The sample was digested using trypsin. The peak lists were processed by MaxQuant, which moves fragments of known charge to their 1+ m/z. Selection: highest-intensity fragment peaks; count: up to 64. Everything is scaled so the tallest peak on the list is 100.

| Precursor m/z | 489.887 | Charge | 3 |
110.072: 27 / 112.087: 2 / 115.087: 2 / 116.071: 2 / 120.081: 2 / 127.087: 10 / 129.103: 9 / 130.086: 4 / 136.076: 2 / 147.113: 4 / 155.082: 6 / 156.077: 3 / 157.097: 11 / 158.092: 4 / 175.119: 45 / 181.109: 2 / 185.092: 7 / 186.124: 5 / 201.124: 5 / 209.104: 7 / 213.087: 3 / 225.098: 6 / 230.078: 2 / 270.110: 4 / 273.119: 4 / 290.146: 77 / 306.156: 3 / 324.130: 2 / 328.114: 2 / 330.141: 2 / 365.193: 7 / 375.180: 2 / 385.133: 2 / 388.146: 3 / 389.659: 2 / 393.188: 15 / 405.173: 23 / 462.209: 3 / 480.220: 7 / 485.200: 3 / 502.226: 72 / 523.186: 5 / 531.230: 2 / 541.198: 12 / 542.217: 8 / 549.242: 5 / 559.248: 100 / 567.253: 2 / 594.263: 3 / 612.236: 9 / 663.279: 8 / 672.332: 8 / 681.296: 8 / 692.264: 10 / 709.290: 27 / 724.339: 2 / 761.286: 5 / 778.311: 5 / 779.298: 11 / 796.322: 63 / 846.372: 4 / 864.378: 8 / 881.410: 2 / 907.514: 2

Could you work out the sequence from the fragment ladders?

Precursor m/z 489.887 at 3+ works out to 1466.639 Da neutral mass.

Reading from the C-terminal end, the y series starts at water plus a proton (19.018):
y1 175.119: +156.101 = R
y2 290.146: +115.027 = D
y3 405.173: +115.027 = D
y4 502.226: +97.053 = P
y5 559.248: +57.022 = G
y6 672.332: +113.084 = L/I
Last y ion to whole peptide (MH+): 795.31 = an unassigned stretch

b series (read from the N-terminus; start 1.007, a proton):
b2 185.092: +184.085 = a gap (could be P + S, in either order)
b4 393.188: +208.096 = a gap (could be A + H, in either order)
b5 480.220: +87.032 = S
b6 567.253: +87.033 = S
b7 681.296: +114.043 = N
b8 796.322: +115.026 = D

What the steps support is [184.085][208.096]SSNDLGPDDR; they leave the rest open. I and L are not distinguished.

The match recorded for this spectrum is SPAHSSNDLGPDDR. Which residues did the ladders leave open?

The gap of 184.085 is SP, calculated 184.085.
The gap of 208.096 is AH, calculated 208.096.
Calculated mass 1466.639 Da; observed 1466.639 Da.

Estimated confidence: very strong
Explained peaks:
  175.119 y1
  290.146 y2
  405.173 y3
  502.226 y4
  559.248 y5
  672.332 y6
  185.092 b2
  393.188 b4
  480.220 b5
  567.253 b6
  681.296 b7
  796.322 b8
  158.092 y1-NH3
  273.119 y2-NH3
  388.146 y3-NH3
  485.200 y4-NH3
  542.217 y5-NH3
  375.180 b4-H2O
  462.209 b5-H2O
  549.242 b6-H2O
  663.279 b7-H2O
  778.311 b8-H2O
  779.298 b8-NH3
  389.659 b8-H2O++
  157.097 a2
  365.193 a4
  127.087 int(GP-CO)
  155.082 int(GP)
  181.109 int(AH-CO)
  209.104 int(AH)
  213.087 int(PD)
  225.098 int(HS)
  230.078 int(ND)
  270.110 int(GPD)
  306.156 int(PAH)
  328.114 int(PDD)
  385.133 int(GPDD)
  594.263 int(PAHSSN)
  110.072 imm H
  112.087 imm R-NH3